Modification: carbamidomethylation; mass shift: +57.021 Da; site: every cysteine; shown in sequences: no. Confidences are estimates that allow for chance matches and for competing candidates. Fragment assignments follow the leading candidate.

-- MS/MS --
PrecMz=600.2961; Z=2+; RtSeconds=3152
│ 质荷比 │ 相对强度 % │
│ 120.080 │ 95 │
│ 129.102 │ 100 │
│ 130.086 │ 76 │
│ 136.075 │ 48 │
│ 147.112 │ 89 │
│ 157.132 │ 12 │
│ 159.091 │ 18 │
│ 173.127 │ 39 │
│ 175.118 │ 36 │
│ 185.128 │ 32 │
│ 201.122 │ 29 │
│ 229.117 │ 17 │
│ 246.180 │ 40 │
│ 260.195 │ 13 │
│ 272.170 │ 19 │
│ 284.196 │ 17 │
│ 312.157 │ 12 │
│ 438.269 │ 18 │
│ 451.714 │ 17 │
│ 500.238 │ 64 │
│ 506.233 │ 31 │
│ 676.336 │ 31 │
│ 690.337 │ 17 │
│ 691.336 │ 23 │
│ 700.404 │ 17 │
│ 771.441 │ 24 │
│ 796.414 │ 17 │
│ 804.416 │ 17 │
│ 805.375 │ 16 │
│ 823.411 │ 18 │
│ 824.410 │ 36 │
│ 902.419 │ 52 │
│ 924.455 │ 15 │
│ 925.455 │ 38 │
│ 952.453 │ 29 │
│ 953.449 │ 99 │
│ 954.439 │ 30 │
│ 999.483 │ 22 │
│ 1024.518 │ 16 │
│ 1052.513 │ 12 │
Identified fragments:
175.118,y1+
272.170,y2+
690.337,y6+
805.375,y7+
902.419,y8+
451.714,y8++
999.483,y9+
500.238,y9++
201.122,b2+
173.127,a2+
What it could be:
- SLPPDMMVGPR (confident)
Elemental formula: C51H86N14O15S2 | Precursor mass error: -5.2 ppm | Share of listed intensity explained: 23% | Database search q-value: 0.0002 | Protein match: Tyrosine-protein phosphatase non-receptor type 23 (Ptpn23, Q6PB44) | Protein positions: 750-760 | Protein's organism: Mus musculus | Order taken from the database: S1-L2, M6-G9

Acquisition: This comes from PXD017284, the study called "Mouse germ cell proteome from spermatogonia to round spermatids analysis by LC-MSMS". Sample source (organism): Mus musculus. Sample details: material: male germ cells; fraction: fraction 3. Enzyme: trypsin. Instrument: Q Exactive HF; fragmentation: HCD.